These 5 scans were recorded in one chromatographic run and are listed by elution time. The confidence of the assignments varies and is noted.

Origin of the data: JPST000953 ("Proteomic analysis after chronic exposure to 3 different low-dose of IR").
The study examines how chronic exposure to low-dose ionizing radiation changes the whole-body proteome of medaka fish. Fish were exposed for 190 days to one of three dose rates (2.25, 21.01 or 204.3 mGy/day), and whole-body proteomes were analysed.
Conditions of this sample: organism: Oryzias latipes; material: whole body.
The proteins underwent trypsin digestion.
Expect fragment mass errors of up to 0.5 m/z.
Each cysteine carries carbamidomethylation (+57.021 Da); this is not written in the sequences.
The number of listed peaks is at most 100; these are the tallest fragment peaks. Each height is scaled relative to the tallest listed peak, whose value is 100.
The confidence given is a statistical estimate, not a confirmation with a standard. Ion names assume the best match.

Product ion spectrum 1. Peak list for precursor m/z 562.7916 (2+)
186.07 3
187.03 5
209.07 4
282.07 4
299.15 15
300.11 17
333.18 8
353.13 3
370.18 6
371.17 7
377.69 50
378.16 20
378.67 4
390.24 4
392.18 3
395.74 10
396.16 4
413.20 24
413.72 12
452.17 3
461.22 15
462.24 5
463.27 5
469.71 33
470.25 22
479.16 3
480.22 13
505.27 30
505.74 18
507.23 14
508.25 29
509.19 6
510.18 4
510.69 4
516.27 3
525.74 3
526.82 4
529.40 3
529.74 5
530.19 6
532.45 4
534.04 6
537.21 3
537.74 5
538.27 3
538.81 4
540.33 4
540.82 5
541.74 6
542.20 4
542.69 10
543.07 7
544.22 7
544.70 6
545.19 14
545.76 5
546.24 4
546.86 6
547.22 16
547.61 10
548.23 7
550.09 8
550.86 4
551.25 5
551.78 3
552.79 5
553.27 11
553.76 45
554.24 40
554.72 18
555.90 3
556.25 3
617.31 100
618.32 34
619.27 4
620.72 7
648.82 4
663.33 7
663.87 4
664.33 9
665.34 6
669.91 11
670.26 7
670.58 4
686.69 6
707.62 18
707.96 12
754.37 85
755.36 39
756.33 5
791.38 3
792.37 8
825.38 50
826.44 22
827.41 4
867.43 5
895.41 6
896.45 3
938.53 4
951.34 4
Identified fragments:
| m/z | ion |
|---|---|
| 187.03 | b2 |
| 282.07 | b3-H2O |
| 300.11 | b3 |
| 333.18 | y3 |
| 353.13 | b4-H2O |
| 371.17 | b4 |
| 377.69 | y7++ |
| 413.20 | y8++ |
| 461.22 | y4 |
| 462.24 | y4 M+1 |
| 469.71 | y9++ |
| 480.22 | a5 |
| 505.27 | y10++ |
| 508.25 | b5 |
| 509.19 | b5 M+1 |
| 547.22 | b6-H2O |
| 553.76 | parent-H2O++ |
| 617.31 | y6 |
| 618.32 | y6 M+1 |
| 664.33 | b7 |
| 754.37 | y7 |
| 755.36 | y7 M+1 |
| 792.37 | b8 |
| 825.38 | y8 |
| 826.44 | y8 M+1 |
| 938.53 | y9 |
Interpretation: N(+0.98)ALAHGVQSAR, 0.95
Mods: deamidation on N1
Cleavages seen: 7 of 10
Residues whose order the peaks leave open: G6-V7, S9-R11

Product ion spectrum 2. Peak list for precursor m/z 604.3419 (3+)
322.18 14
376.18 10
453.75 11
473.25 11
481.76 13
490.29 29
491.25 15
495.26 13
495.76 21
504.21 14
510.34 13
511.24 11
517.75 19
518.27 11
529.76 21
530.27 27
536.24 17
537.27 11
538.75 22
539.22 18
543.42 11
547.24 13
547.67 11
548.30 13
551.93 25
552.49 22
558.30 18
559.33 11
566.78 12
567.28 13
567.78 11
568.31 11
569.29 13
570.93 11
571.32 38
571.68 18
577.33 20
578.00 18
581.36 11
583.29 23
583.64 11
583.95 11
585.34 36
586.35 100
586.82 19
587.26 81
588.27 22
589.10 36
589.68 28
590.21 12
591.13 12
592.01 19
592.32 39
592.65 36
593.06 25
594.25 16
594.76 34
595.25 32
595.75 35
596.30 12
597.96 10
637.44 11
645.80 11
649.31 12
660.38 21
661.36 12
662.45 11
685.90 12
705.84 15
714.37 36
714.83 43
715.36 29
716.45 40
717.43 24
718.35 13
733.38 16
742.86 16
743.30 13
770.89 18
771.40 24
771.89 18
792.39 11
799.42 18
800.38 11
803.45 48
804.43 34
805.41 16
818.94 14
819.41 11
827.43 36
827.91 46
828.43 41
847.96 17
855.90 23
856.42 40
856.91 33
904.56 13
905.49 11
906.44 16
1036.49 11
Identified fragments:
| m/z | ion |
|---|---|
| 453.75 | b8++ |
| 490.29 | y4 |
| 504.21 | b9++ |
| 571.32 | y15+++ |
| 577.33 | b5 |
| 685.90 | y12++ |
| 716.45 | y6 |
| 717.43 | y6 M+1 |
| 792.39 | b7 |
| 803.45 | y7 |
| 856.42 | y15++ |
| 904.56 | y8 |
| 906.44 | b8 |
Interpretation: VNLLHSQNTSLLSQKK at M+1, 0.98
Mods: none
Cleavages seen: 8 of 15
Residues whose order the peaks leave open: N2-L4, S6-Q7, S13-K16

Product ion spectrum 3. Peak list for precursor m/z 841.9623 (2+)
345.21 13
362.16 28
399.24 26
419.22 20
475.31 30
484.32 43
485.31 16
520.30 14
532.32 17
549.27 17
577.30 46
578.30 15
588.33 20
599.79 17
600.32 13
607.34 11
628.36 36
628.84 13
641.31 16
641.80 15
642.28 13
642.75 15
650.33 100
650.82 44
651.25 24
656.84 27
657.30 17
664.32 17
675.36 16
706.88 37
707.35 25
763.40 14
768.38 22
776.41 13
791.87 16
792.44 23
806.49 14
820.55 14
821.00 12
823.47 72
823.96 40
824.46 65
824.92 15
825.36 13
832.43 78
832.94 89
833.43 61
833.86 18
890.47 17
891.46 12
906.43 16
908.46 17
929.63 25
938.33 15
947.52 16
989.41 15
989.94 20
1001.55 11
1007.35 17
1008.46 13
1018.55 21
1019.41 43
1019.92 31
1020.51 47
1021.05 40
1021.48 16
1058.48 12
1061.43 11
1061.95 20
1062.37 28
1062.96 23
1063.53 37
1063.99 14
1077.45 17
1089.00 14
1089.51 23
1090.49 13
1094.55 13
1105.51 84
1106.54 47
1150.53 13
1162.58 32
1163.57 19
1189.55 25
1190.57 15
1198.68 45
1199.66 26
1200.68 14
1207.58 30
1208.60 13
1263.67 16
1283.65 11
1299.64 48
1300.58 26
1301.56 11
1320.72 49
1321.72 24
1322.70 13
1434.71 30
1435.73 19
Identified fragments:
| m/z | ion |
|---|---|
| 362.16 | y3 |
| 475.31 | y4 |
| 549.27 | a5 |
| 577.30 | b5 |
| 578.30 | b5 M+1 |
| 588.33 | y5 |
| 664.32 | b6 |
| 675.36 | y6 |
| 776.41 | y7 |
| 792.44 | b7 |
| 832.43 | parent-H2O++ |
| 890.47 | y8 |
| 891.46 | y8 M+1 |
| 906.43 | b8 |
| 989.41 | b9-H2O |
| 1007.35 | b9 |
| 1008.46 | b9 M+1 |
| 1018.55 | y9 |
| 1077.45 | b10-NH3 |
| 1094.55 | b10 |
| 1105.51 | y10 |
| 1106.54 | y10 M+1 |
| 1189.55 | b11-H2O |
| 1207.58 | b11 |
| 1208.60 | b11 M+1 |
| 1320.72 | b12 |
| 1321.72 | b12 M+1 |
Interpretation: VNLLHSQNTSLLSQK at M+1, 0.99
Mods: none
Cleavages seen: 8 of 14
Residues whose order the peaks leave open: V1-H5, S13-K15

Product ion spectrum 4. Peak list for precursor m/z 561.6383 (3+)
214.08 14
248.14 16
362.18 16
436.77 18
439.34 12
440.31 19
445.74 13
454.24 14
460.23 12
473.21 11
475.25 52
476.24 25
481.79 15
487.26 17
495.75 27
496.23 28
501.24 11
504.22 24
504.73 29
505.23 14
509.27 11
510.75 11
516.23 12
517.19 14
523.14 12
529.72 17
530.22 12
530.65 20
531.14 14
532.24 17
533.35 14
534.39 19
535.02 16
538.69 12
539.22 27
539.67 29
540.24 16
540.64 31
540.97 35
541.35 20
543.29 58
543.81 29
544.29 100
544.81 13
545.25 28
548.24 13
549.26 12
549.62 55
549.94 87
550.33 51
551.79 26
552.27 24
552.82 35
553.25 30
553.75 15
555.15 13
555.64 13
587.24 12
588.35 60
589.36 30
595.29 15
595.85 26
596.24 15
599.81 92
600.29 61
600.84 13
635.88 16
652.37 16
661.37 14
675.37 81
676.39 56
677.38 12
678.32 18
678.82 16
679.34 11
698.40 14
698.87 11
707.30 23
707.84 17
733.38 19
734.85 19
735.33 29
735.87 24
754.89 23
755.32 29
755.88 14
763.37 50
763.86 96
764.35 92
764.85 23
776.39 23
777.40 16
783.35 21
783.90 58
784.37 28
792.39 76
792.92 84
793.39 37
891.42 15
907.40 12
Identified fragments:
| m/z | ion |
|---|---|
| 214.08 | b2 |
| 362.18 | y3 |
| 440.31 | b4 |
| 454.24 | b8++ |
| 475.25 | y4 |
| 504.73 | b9++ |
| 548.24 | b10++ |
| 588.35 | y5 |
| 589.36 | y5 M+1 |
| 661.37 | b12++ |
| 675.37 | y6 |
| 678.82 | y12++ |
| 735.33 | y13++ |
| 776.39 | y7 |
| 792.92 | y14++ |
| 907.40 | b8 |
Interpretation: VNLLHSQ(+0.98)NTSLLSQK, 0.75 / VN(+0.98)LLHSQNTSLLSQK, 0.10 / VNLLHSQN(+0.98)TSLLSQK, 0.10

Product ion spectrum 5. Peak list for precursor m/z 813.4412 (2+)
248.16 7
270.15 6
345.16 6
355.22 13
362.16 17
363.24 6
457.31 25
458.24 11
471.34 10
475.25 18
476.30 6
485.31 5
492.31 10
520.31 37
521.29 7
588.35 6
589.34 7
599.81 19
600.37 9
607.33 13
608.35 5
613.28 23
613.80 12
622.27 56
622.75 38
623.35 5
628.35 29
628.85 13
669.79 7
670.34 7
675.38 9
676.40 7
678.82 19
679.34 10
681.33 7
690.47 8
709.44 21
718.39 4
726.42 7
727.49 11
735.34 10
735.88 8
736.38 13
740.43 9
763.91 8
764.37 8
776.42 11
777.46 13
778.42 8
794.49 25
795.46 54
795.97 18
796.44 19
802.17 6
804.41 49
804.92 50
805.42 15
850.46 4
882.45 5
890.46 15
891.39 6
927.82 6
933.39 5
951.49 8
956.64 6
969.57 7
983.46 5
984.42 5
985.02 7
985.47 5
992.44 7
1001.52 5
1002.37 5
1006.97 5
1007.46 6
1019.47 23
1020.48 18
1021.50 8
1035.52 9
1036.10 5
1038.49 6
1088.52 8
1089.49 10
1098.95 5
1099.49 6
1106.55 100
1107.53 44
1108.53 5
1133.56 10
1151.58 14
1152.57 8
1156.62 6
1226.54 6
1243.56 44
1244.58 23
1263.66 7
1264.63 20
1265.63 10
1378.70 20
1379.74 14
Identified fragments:
| m/z | ion |
|---|---|
| 248.16 | y2 |
| 270.15 | b3 |
| 345.16 | y3-NH3 |
| 355.22 | a4 |
| 362.16 | y3 |
| 457.31 | y4-H2O |
| 475.25 | y4 |
| 476.30 | y4 M+1 |
| 492.31 | a5 |
| 520.31 | b5 |
| 521.29 | b5 M+1 |
| 588.35 | y5 |
| 589.34 | b6-H2O |
| 607.33 | b6 |
| 608.35 | b6 M+1 |
| 622.27 | y11++ |
| 675.38 | y6 |
| 678.82 | y12++ |
| 718.39 | b7-H2O |
| 735.34 | y13++ |
| 736.38 | b7 |
| 740.43 | b14++ |
| 763.91 | y14++ |
| 776.42 | y7 |
| 804.41 | parent-H2O++ |
| 850.46 | b8 |
| 890.46 | y8 |
| 891.39 | y8 M+1 |
| 933.39 | b9-H2O |
| 951.49 | b9 |
| 1001.52 | y9-H2O |
| 1002.37 | y9-NH3 |
| 1019.47 | y9 |
| 1038.49 | b10 |
| 1088.52 | y10-H2O |
| 1089.49 | y10-NH3 |
| 1106.55 | y10 |
| 1107.53 | y10 M+1 |
| 1133.56 | b11-H2O |
| 1151.58 | b11 |
| 1152.57 | b11 M+1 |
| 1226.54 | y11-NH3 |
| 1243.56 | y11 |
| 1244.58 | y11 M+1 |
| 1264.63 | b12 |
| 1265.63 | b12 M+1 |
| 1378.70 | b13 |
| 1379.74 | b13 M+1 |
Interpretation: VGLLHSQ(+0.98)NTSLINTK, 0.50 / VGLLHSQ(+0.98)NTSLLNTK, 0.50